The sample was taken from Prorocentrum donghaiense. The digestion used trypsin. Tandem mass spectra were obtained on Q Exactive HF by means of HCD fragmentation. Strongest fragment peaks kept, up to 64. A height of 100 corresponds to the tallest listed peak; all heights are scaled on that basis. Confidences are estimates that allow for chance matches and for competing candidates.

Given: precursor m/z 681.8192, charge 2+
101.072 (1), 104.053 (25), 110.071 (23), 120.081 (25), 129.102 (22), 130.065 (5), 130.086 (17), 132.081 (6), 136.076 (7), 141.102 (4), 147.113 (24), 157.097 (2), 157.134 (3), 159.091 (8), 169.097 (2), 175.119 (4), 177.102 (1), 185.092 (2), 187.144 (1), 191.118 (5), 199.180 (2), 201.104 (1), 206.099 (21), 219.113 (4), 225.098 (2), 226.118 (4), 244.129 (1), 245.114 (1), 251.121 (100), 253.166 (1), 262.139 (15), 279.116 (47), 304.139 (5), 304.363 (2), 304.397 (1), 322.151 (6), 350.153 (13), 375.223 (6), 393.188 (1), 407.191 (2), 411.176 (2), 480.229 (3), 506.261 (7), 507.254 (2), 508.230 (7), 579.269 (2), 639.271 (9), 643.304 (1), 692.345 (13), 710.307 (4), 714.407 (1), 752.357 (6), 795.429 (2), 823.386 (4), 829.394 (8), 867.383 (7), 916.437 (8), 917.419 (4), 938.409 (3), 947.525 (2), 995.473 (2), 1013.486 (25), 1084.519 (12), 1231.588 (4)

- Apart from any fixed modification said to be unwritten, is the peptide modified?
  The answer is no.

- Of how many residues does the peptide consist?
  Its length is 11 residues.

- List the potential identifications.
  MFAPSHWMLDK
Confidence in the match: 99%

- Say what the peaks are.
  imm. M 104.053
imm. H 110.071
imm. F 120.081
y1-H2O 129.102
y1-NH3 130.086
int AP-CO 141.102
y1 147.113
int PS-CO 157.097
imm. W 159.091
int AP 169.097
int PS 185.092
int FA-CO 191.118
int FA 219.113
int SH 225.098
y2-H2O 244.129
y2-NH3 245.114
a2 251.121
y2 262.139
b2 279.116
int PSH-H2O 304.139
int PSH 322.151
b3 350.153
y3 375.223
int APSH 393.188
int SHW 411.176
y4 506.261
y8++ 507.254
int PSHW 508.230
int PSHWM 639.271
y5 692.345
int PSHWML 752.357
y6 829.394
y7 916.437
y8-H2O 995.473
y8 1013.486
y9 1084.519
y10 1231.588

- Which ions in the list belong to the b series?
  b2 and b3.

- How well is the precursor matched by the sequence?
  m/z calculated: 681.8203. Resulting error: -1.6 ppm.

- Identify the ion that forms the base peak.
  Ion: a2. m/z: 251.121. Corresponds to the first 2 residues (MF), charge 1+, minus CO.